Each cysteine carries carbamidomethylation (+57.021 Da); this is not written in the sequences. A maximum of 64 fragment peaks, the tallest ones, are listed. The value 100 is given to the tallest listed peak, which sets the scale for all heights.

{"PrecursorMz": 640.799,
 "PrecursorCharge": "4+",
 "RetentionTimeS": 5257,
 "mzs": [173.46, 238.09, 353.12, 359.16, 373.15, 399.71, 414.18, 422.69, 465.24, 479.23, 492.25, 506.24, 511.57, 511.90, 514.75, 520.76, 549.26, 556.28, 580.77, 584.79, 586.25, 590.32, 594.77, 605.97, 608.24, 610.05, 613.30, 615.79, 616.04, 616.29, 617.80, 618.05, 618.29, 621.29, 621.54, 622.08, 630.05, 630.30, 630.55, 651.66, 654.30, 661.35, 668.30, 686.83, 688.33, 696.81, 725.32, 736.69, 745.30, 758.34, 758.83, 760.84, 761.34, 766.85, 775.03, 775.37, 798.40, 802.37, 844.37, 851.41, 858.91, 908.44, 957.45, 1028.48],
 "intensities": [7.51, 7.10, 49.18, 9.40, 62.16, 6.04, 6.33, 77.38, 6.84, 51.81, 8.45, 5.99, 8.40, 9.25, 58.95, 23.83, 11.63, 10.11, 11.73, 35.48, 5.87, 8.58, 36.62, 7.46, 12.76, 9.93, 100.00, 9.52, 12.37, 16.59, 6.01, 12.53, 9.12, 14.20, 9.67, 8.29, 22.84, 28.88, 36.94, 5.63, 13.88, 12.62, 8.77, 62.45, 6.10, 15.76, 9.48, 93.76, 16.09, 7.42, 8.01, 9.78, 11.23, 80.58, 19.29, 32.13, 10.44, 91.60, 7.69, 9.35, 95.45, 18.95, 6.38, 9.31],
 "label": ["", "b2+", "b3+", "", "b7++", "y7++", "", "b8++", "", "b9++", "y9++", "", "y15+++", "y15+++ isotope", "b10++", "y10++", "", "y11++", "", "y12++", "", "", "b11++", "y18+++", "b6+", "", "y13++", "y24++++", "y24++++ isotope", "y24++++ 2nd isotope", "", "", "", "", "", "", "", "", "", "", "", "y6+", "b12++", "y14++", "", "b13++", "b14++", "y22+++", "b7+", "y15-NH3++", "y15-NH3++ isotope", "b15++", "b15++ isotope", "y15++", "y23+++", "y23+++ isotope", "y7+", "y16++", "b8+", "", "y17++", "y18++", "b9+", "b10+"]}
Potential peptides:
  [Carbamyl]-GHDPSAHVLACFGGAGGQHACAIAR (uncertain, 55%)
  another sequence or form (uncertain, 45%)

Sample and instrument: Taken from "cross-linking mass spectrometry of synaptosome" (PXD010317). Sample species: Mus musculus. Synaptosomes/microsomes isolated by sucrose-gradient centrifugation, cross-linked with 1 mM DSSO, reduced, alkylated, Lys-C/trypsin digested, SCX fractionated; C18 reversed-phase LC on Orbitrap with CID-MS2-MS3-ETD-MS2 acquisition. The sample: run type: fraction series; strain: C57BL/6; material: cerebellum; extract: synaptosome fraction; treatment: DSSO cross-linking; fraction: SCX fraction 18. Proteolytic enzyme: trypsin. For these measurements the instrument was LTQ Orbitrap Elite and fragmentation was done by CID.